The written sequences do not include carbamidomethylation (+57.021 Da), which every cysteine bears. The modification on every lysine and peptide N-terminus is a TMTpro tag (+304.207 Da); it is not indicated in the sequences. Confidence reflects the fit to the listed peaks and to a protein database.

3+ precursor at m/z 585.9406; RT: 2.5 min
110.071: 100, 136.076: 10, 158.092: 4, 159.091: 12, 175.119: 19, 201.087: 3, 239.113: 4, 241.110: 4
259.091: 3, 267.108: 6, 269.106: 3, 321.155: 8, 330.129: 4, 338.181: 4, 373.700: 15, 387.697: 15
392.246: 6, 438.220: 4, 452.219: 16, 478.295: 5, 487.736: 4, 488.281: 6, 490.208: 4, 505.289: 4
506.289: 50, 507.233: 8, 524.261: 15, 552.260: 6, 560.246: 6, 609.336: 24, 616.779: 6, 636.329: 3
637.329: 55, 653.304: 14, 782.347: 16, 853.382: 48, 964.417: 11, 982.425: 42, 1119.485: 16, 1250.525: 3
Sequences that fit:
  SNMHEAEEWYR (firm, 99%)
Modified residues: only the fixed ones | Elemental formula: C70[13C]7H111N19[15N]2O24S | Monoisotopic mass: 1754.8007 Da | Bonds covered: 10 of 10 | Protein match: Glial fibrillary acidic protein (GFAP, P14136) | Organism: Homo sapiens | Cleavage: one end was not made by the enzyme
Peak assignments: {"110.07": "imm H", "637.33": "b3", "506.29": "b2", "853.38": "y6", "982.43": "y7", "609.34": "a3", "175.12": "y1", "452.22": "b5^2", "782.35": "y5", "1119.49": "y8", "524.26": "y3", "387.70": "b4^2", "653.30": "y4", "159.09": "imm W", "964.42": "y7-18", "136.08": "imm Y", "507.23": "y3-17", "321.16": "y2-17", "488.28": "b2-18", "616.78": "b8^2", "267.11": "internal HE", "392.25": "b1", "560.25": "y8^2", "552.26": "b7^2", "478.30": "a2", "487.74": "b6^2", "158.09": "y1-17", "241.11": "internal MH-28", "338.18": "y2", "330.13": "internal EAE", "239.11": "internal HE-28", "259.09": "internal EE", "269.11": "internal MH", "201.09": "internal EA", "1250.53": "y9"}

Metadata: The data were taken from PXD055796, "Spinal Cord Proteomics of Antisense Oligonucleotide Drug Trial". Sampled organism(s): Homo sapiens. The sample: run type: fraction series; material: spinal cord tissue; extract: high-pH reversed-phase peptide fraction; fraction: 43. Digestion protease: trypsin. These are HCD spectra acquired on Orbitrap Astral.